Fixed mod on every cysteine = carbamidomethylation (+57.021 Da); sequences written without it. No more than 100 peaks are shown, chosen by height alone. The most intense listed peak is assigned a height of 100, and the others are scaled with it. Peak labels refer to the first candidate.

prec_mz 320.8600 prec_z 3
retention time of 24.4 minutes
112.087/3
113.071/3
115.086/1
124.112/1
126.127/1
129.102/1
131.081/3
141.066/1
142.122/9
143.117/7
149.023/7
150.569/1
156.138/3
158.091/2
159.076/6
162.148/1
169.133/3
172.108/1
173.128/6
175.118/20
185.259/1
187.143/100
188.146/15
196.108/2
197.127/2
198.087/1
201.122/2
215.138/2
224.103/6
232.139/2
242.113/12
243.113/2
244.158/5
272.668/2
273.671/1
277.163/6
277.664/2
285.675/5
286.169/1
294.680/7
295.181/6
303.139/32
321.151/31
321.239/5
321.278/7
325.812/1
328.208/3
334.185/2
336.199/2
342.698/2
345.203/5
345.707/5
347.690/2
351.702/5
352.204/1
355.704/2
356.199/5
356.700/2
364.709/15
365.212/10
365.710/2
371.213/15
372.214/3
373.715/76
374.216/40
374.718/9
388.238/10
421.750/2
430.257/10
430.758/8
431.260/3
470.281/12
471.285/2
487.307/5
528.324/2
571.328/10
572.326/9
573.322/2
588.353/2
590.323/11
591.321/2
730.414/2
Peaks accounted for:
175.12  y1
388.24  y3
487.31  y4
244.16  y4++
588.35  y5
294.68  y5++
345.20  y6++
373.72  y7++
430.26  y8++
215.14  b2
573.32  b6
158.09  y1-NH3
371.21  y3-NH3
470.28  y4-NH3
571.33  y5-NH3
285.68  y5-H2O++
286.17  y5-NH3++
336.20  y6-H2O++
364.71  y7-H2O++
197.13  b2-H2O
187.14  a2
131.08  internal-GT-CO
141.07  internal-GT-H2O
159.08  internal-GT
173.13  internal-TV-CO
201.12  internal-TV
112.09  imm R-NH3
188.15  a2 iso1
295.18  y5++ iso1
365.21  y7-H2O++ iso1
365.71  y7-H2O++ iso2
372.21  y3-NH3 iso1
374.22  y7++ iso1
374.72  y7++ iso2
430.76  y8++ iso1
431.26  y8++ iso2
471.29  y4-NH3 iso1
Peptide call: TIGTTVGRR
Estimated confidence: 0.90
Other candidates: none
Mods: none
Molecular formula: C39H73N15O13
Calculated monoisotopic mass: 959.5512 Da
Mass error: +7.2 ppm
Explained intensity: 67%
Bond coverage: 7 of 8
Source protein: Fos-related antigen 2 (FOSL2, P15408)
Residues: 105-113
Observed mass: 959.558 Da
Stretches of unproven order: G7-R8

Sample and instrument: Sampled organism(s): Homo sapiens. The proteins had been digested by trypsin. Tandem mass spectra were obtained by HCD.